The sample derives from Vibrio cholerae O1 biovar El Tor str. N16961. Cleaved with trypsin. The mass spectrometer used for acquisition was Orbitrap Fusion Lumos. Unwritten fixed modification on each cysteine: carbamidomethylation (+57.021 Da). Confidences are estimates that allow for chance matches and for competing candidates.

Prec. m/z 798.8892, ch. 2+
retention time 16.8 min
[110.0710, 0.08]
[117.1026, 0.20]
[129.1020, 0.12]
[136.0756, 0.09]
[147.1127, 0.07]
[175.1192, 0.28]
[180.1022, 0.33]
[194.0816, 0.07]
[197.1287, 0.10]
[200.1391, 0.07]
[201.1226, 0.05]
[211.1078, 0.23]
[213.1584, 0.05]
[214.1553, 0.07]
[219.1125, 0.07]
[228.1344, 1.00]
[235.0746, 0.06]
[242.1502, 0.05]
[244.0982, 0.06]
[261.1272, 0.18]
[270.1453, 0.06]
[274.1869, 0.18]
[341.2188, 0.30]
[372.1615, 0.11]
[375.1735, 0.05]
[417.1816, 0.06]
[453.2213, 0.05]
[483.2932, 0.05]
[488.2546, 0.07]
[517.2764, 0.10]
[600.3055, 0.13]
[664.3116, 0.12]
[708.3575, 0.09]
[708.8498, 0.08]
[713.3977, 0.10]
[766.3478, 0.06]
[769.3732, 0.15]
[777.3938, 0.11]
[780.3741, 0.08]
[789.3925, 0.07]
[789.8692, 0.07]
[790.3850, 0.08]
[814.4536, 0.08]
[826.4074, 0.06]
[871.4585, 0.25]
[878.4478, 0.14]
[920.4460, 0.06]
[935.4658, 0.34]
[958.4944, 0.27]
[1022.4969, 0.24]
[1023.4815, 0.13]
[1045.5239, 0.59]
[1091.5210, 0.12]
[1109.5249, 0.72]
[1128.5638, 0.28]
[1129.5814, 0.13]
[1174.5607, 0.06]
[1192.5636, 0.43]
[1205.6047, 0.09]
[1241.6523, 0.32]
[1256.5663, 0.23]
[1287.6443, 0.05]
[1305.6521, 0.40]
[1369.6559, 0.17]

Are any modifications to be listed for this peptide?
Yes. To report: oxidation on M4 and oxidation on M10.

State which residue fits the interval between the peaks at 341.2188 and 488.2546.
The observed gap, 147.0358, agrees with the residue mass of methionine (M) with oxidation, 147.0354.

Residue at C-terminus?
Arginine, R.

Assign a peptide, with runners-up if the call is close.
VQLM[Oxidation]SSGTIM[Oxidation]NEVR (99%)

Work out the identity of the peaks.
y1+ 175.1192
a2+ 200.1391
b2-NH3+ 211.1078
int QL-CO 214.1553
b2+ 228.1344
int M[Oxidation]S 235.0746
int QL 242.1502
int LM[Oxidation] 261.1272
y2+ 274.1869
b3+ 341.2188
int IM[Oxidation]N 375.1735
b4+ 488.2546
y4+ 517.2764
y5+ 664.3116
y6-CH4SO+ 713.3977
y6+ 777.3938
precursor-NH3++ 790.3850
y7+ 878.4478
y8+ 935.4658
y9-CH4SO+ 958.4944
y9+ 1022.4969
y10-CH4SO+ 1045.5239
y10-H2O+ 1091.5210
y10+ 1109.5249
y11-CH4SO+ 1192.5636
y11+ 1256.5663
y12-CH4SO+ 1305.6521
y12+ 1369.6559